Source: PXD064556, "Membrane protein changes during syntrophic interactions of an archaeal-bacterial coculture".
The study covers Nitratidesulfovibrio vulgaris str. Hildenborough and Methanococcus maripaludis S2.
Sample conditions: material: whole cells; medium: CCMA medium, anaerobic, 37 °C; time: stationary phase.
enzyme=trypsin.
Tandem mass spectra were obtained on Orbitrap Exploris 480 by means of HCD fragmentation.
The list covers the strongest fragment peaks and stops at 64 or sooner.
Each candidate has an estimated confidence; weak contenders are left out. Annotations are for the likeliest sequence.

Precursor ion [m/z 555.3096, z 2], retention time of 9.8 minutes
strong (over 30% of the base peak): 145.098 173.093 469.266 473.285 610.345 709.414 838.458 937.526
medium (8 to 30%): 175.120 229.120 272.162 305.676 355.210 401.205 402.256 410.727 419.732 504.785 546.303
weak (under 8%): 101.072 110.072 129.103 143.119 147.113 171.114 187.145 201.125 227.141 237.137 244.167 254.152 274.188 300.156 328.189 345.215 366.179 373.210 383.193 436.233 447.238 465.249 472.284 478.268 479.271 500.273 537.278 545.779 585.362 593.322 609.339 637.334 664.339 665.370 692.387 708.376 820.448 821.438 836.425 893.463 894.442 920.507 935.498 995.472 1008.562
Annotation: y1 +R = 175.120 | y2 +V = 274.188 | y4 +AQ = 473.285 | y5 +H = 610.345 | y5^2 = 305.676 | y6 +V = 709.414 | y6^2 = 355.210 | y7 +E = 838.458 | y7^2 = 419.732 | y8 +V = 937.526 | y8^2 = 469.266 | y9 +A = 1008.562 | y9^2 = 504.785 | b2 +TA = 173.093 | b3 +V = 272.162 | b4 +E = 401.205 | b5 +V = 500.273 | b6 +H = 637.334 | b7 +A = 708.376 | b8 +Q = 836.425 | b9 +V = 935.498 | y5-NH3 = 593.322 | y6-NH3 = 692.387 | y7-H2O = 820.448 | y7-H2O^2 = 410.727 | y8-NH3 = 920.507 | b3-H2O = 254.152 | b4-H2O = 383.193 | a2 = 145.098 | a3 = 244.167 | a4 = 373.210 | a6 = 609.339 | parent-H2O^2 = 546.303 | internal-AV-CO = 143.119 | internal-AV = 171.114 | internal-VE-CO = 201.125 | internal-VE = 229.120 | internal-VH = 237.137 | internal-AVE = 300.156 | internal-VEV = 328.189 | internal-EVH = 366.179 | internal-VHAQ = 436.233 | internal-VEVH = 465.249 | immonium Q = 101.072 | immonium H = 110.072
Ranking:
1) TAVEVHAQVR: firm
Modified residues: none; Calculated monoisotopic mass: 1108.5989 Da; Bond coverage: 9 of 9; Protein match: Methionyl-tRNA formyltransferase (fmt, Q725Q9); Location: 223-232; Precursor neutral mass: 1108.605 Da; Order taken from the database: none